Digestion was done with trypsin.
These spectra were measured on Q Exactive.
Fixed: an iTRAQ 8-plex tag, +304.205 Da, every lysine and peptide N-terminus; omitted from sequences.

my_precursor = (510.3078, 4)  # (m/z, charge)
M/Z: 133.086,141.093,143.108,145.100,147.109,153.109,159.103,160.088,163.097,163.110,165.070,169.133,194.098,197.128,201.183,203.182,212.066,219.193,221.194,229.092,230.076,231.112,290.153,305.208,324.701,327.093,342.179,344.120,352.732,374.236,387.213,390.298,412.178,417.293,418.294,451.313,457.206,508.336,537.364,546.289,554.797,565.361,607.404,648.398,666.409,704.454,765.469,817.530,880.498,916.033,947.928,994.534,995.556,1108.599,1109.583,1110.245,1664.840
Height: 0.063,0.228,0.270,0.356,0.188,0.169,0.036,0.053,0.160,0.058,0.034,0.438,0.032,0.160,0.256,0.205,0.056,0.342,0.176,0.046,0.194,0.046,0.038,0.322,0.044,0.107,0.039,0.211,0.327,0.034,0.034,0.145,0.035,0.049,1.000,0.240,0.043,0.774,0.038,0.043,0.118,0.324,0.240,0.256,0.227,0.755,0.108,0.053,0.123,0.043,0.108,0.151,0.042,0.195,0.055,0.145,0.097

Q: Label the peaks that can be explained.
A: y(1) +K (451.313) | y(2) +G (508.336) | y(3) +V (607.404) | y(4) +P (704.454) | y(4)^2+ (352.732) | y(5) +L (817.530) | b(1) +I (418.294) | b(2) +F (565.361) | b(3) +T (666.409) | b(4) +V (765.469) | b(5) +D (880.498) | b(6) +N (994.534) | b(7) +N (1108.599) | b(3)-18 (648.398) | a(1) (390.298) | a(2) (537.364) | internal PV-28 (169.133) | internal PV (197.128) | internal NN (229.092) | internal DN (230.076) | internal DNN (344.120) | tag ion (305.208)

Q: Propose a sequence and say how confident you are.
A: IFTVDNNLLPVGK
Reliability: very high

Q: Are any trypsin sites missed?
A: No, none.

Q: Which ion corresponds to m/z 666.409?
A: m/z 666.409 = b(3); the first 3 residues (IFT), charge 1+.